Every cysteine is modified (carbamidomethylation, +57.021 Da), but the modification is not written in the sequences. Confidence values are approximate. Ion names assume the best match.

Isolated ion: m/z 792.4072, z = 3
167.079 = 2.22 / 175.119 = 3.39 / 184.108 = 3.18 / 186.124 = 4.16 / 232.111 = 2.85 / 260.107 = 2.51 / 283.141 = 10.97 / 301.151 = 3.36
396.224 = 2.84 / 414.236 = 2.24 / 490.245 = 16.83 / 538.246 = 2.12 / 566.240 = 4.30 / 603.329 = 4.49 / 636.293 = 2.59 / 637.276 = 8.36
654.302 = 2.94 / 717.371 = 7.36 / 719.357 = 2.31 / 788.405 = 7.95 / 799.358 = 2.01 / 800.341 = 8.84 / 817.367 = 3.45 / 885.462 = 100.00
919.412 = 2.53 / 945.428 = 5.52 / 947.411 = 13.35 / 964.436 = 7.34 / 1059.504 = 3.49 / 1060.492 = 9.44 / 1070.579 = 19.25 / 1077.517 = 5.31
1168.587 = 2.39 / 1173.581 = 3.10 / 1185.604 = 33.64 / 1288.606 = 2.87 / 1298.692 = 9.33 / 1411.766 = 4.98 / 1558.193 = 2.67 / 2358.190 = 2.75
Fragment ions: 175.12: y1 +R, 490.25: y4 +PSM, 603.33: y5 +I, 717.37: y6 +N, 788.41: y7 +A, 885.46: y8 +P, 1070.58: y10 +GK, 1185.60: y11 +N(deam), 1298.69: y12 +I, 1411.77: y13 +L, 260.11: b2 +QM, 654.30: b6, 817.37: b7 +Y, 964.44: b8 +F, 1077.52: b9 +L, 1168.59: y11-NH3, 566.24: b5-NH3, 636.29: b6-H2O, 637.28: b6-NH3, 799.36: b7-H2O, 800.34: b7-NH3, 947.41: b8-NH3, 1059.50: b9-H2O, 1060.49: b9-NH3, 1173.58: b10-NH3, 1288.61: b11-NH3, 232.11: a2, 186.12: internal GK, 283.14: internal PAN, 301.15: internal N(deam)GK, 396.22: internal PANI, 414.24: internal IN(deam)GK
Sequence: QMVSHAYFLIN(deam)GKPANIPSMR
P(correct): 65%
Close rivals: QMVSHAYFLLN(deam)GKPANIPSMR, 35%
Precursor neutral mass: 2374.200 Da

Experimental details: Recorded for this sample: organism: Treponema phagedenis; material: cell pellet. Protease for the digest: trypsin. Instrument of acquisition: Q Exactive.